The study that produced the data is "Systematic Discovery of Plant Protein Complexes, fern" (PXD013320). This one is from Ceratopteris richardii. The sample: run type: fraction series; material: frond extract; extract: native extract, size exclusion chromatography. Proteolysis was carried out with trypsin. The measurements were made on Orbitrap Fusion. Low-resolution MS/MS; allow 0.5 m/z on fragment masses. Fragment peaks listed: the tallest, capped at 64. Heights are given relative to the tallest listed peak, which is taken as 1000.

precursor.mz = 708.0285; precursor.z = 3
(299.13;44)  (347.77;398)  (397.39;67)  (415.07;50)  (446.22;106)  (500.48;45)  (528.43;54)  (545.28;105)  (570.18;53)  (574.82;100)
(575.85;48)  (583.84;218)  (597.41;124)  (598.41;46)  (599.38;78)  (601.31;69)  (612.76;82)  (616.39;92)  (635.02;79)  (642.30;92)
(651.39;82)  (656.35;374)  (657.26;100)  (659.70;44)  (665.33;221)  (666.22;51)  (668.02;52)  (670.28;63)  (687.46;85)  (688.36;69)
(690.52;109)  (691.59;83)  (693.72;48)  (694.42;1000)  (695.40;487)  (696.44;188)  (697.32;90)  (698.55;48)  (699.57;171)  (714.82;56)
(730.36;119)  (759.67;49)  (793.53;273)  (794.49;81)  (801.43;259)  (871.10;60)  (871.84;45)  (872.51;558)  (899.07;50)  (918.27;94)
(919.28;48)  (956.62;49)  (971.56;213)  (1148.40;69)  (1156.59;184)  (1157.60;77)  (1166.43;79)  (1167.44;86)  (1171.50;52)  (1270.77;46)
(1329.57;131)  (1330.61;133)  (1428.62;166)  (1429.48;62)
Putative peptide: SYIGM(+15.99)GYYNTYVPPVILR
Match probability: 0.90
Precursor error: +1.5 ppm | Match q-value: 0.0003 | Protein match: Glycine cleavage system P protein (KP509_33G048300, A0A8T2QQG9) | Location: 143-160 | Species: Ceratopteris richardii | Precursor neutral mass: 2121.064 Da | Order not fixed by the main ion series: S1-Y7, Y8-T10, V15-I16, L17-R18
Annotation: y5++ 299.13, y6++ 347.77, y7++ 397.39, y4 500.48, b10-H2O++ 574.82, b10++ 583.84, y5 597.41, y5 iso1 598.41, b11-H2O++ 656.35, b11++ 665.33, y11++ 668.02, y6 694.42, y6 iso1 695.40, b12++ 714.82, y7 793.53, y7 iso1 794.49, y15-H2O++ 871.10, b16++ 918.27, y8 956.62, b10-H2O 1148.40, b10 1166.43, b11 1329.57, b11 iso1 1330.61, b12 1428.62, b12 iso1 1429.48